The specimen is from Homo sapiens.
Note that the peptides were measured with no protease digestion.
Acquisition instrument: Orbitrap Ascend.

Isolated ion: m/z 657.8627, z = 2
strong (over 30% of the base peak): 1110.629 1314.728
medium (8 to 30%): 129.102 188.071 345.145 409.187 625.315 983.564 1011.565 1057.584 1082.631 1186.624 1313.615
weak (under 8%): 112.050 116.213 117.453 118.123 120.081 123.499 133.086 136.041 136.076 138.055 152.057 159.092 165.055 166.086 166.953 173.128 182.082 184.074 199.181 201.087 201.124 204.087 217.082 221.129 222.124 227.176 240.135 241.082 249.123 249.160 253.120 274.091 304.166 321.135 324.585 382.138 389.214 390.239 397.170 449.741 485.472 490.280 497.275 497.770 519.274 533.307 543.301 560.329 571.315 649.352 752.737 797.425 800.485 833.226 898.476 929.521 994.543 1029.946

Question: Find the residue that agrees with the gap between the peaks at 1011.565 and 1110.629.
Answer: Spacing 99.064 -> valine (V), residue mass 99.068.

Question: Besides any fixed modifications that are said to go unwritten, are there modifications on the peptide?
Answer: No modification to report.

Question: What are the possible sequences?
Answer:
1. KEQEIRNIVW (confidence 99%)

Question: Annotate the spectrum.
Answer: parent at 1314.728 | b9 at 1110.629 | a8 at 983.564 | b8 at 1011.565 | y9 at 1186.624 | y8 at 1057.584 | a9 at 1082.631 | parent-NH3++ at 649.352 | b7 at 898.476 | b7++ at 449.741 | y7 at 929.521 | y2 at 304.166 | b8-NH3++ at 497.770 | immonium W at 159.092 | b2-H2O at 240.135 | b8-NH3 at 994.543 | y6 at 800.485 | b8-H2O++ at 497.275

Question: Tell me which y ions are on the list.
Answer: y2, y6, y7, y8 and y9.

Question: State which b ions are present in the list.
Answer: b7, b8 and b9.

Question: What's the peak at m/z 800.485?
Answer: m/z: 800.485 | Ion: y6 | Description: the last 6 residues (IRNIVW), charge 1+

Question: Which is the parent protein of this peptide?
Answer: V-type proton ATPase subunit d 2 (ATP6V0D2, Q8N8Y2), residues 321 to 330.